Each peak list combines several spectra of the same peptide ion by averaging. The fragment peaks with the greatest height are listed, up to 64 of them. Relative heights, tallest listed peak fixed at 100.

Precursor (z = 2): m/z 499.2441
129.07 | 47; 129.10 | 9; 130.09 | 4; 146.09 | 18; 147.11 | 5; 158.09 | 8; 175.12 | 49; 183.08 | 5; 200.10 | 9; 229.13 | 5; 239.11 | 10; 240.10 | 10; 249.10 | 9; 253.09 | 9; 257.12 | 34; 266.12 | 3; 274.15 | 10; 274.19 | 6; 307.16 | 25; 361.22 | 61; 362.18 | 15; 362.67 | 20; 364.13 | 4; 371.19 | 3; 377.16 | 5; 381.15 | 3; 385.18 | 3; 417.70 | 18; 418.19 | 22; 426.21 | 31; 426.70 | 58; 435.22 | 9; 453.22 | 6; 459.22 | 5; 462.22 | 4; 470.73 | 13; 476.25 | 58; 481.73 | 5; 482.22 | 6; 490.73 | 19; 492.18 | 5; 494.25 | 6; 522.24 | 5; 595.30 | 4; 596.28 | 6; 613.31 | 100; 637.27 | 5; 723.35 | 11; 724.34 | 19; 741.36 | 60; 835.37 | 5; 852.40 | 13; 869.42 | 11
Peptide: GAQQHDSVR
Chance of being right: 99%
Other possibilities: nothing close
Mods: none | Elemental formula: C39H64N16O15 | Theoretical neutral mass: 996.4737 Da | Matched intensity: 85% | Backbone bonds with an ion: 8 of 8 | Protein: Outer membrane protein W (ompW, P0A915) | Protein positions: 190-198 | Protein's organism: Escherichia coli | Residues the ladder does not order: none
Peaks accounted for:
- b2, 129.07
- y1-NH3, 158.09
- y1, 175.12
- AQ internal, 200.10
- a3, 229.13
- b3-H2O, 239.11
- b3-NH3, 240.10
- HD internal, 253.09
- b3, 257.12
- QH internal, 266.12
- y2, 274.19
- y5^2+, 307.16
- y3, 361.22
- y6-H2O^2+, 362.18
- y6-NH3^2+, 362.67
- y6^2+, 371.19
- QHD internal, 381.15
- b4, 385.18
- y7-H2O^2+, 426.21
- y7-NH3^2+, 426.70
- y7^2+, 435.22
- y4-NH3, 459.22
- y8-NH3^2+, 462.22
- y8^2+, 470.73
- y4, 476.25
- prec-NH3^2+, 490.73
- a5, 494.25
- b5, 522.24
- y5-H2O, 595.30
- y5-NH3, 596.28
- y5, 613.31
- b6, 637.27
- y6-H2O, 723.35
- y6-NH3, 724.34
- y6, 741.36
- y7-NH3, 852.40
- y7, 869.42

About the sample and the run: Sample source (organism): Escherichia coli. Fragmentation type: HCD.